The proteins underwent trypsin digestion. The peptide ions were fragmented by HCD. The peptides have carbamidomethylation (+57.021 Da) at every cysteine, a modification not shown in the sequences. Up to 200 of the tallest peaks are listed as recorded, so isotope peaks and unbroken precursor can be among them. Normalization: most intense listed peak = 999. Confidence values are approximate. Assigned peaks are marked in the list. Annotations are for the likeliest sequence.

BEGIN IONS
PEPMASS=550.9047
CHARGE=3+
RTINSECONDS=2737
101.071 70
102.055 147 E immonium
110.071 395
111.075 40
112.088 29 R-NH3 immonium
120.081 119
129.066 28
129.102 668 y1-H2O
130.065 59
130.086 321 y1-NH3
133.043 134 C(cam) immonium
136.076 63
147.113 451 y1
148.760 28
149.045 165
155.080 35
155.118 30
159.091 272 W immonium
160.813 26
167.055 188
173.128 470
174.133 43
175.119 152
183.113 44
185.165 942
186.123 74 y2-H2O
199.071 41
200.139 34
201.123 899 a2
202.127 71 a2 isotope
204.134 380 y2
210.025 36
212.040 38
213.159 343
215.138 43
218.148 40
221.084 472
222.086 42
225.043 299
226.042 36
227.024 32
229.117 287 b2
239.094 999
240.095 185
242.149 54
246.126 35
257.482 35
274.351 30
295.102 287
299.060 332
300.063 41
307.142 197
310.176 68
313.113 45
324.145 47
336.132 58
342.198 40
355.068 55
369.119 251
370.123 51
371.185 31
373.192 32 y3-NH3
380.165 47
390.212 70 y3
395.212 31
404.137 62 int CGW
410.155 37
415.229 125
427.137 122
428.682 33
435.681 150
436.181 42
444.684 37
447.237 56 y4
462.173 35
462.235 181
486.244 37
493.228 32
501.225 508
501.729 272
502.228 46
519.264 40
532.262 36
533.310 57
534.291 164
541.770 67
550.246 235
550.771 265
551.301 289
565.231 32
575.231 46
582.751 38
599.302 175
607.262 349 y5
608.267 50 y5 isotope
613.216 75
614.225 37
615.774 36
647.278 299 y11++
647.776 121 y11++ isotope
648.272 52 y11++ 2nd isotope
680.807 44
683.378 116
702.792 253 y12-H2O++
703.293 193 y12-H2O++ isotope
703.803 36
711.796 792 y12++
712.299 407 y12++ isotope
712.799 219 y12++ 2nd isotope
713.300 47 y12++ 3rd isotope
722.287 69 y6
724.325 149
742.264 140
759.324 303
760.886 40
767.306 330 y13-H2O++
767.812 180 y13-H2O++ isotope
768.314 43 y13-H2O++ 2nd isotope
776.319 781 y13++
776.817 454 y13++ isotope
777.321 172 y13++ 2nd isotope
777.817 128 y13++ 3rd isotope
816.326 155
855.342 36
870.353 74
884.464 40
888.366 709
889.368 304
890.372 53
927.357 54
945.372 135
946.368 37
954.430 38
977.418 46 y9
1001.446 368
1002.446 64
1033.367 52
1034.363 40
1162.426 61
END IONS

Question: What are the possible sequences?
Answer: VEECRGPTDCGWGK
Confidence: 99%

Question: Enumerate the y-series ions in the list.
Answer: y1, y2, y3, y4, y5, y6, y9, y11, y12 and y13.

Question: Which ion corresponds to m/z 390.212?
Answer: m/z 390.212 is labelled y3, which refers to the last 3 residues (WGK), charge 1+.

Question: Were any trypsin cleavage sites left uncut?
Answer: 1, namely after R5.